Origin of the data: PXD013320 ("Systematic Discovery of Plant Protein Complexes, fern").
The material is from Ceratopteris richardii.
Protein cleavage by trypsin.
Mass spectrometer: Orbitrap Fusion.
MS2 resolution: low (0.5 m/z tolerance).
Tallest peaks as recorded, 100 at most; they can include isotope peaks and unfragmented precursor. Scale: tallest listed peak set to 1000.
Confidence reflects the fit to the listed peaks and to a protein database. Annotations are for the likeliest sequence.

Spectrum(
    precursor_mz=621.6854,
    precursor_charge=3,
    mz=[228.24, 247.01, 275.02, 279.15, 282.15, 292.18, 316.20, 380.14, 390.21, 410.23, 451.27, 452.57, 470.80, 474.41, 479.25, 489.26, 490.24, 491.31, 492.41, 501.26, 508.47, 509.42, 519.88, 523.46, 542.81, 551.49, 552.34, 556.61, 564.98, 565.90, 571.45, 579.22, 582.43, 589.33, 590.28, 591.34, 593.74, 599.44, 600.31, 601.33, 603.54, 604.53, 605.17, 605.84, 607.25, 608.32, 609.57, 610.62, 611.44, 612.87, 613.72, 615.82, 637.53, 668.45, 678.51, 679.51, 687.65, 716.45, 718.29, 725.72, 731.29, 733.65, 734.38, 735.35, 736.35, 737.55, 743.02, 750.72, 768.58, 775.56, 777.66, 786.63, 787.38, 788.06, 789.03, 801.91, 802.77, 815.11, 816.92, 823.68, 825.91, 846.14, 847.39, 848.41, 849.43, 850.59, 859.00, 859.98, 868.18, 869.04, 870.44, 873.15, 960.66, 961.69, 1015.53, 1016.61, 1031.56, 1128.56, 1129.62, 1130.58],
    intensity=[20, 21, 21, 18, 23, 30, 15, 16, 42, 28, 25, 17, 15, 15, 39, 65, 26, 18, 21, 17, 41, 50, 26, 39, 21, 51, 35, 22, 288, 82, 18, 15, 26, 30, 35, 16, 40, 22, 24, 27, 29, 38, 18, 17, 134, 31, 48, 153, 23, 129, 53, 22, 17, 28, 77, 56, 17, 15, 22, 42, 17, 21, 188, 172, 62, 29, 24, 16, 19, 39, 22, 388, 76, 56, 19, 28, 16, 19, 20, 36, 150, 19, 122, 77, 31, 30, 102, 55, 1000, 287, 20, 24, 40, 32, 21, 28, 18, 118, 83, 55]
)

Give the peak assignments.
390.21 y4
489.26 y5 +V
734.38 y7 +NM
847.39 y8 +I
1031.56 y10 +AL
1128.56 y11 +P
564.98 y11(2+)
678.51 y13(2+) +VK
743.02 y14(2+) +E
786.63 y15(2+) +S
868.18 y16(2+) +Y
292.18 b2 +KY
607.25 b5 +SEV
1016.61 b9
590.28 b5-NH3
718.29 b6-NH3
859.00 b16(2+) or y16-H2O(2+)
591.34 b5-NH3 M+1
608.32 b5 M+1
848.41 y8 M+1

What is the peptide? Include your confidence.
KYSEVKPALINMVTAAK
Probability: 0.99
Other candidates: none